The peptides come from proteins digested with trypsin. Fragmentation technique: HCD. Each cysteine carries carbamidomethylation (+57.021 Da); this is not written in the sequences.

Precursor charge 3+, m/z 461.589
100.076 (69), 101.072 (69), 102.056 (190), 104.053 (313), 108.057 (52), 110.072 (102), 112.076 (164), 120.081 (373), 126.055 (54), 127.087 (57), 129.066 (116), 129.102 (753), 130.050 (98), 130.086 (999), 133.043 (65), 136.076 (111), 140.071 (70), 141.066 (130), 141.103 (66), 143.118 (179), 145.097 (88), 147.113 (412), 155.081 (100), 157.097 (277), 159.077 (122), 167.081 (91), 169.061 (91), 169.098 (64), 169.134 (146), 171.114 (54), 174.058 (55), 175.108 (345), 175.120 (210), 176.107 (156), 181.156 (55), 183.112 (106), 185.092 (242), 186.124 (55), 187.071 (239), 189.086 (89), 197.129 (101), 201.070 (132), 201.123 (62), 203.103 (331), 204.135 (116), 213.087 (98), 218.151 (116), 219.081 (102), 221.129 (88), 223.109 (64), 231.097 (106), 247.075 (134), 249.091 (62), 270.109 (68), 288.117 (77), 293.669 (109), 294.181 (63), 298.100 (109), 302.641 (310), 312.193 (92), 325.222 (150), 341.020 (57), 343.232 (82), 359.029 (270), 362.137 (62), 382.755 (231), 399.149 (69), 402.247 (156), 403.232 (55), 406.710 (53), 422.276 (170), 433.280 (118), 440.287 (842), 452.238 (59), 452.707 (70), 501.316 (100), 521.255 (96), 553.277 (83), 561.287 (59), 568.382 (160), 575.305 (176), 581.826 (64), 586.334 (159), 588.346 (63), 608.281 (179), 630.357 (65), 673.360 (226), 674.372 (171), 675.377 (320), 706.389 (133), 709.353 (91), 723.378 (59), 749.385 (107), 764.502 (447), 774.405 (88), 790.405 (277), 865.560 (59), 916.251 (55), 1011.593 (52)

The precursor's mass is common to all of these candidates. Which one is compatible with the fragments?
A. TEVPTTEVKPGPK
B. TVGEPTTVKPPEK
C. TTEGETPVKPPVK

C = TTEGETPVKPPVK.

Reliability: very strong
Fragment ions:
- 147.113: y1 +K
- 343.232: y3 +PV
- 440.287: y4 +P
- 568.382: y5 +K
- 764.502: y7 +PV
- 382.755: y7 2+
- 433.280: y8 2+ +T
- 203.103: b2 +TT
- 129.102: y1-H2O
- 130.086: y1-NH3
- 325.222: y3-H2O
- 422.276: y4-H2O
- 581.826: y11-H2O 2+
- 185.092: b2-H2O
- 175.108: a2
- 270.109: internal TEG-H2O
- 288.117: internal TEG
- 294.181: internal PPV
- 102.056: E immonium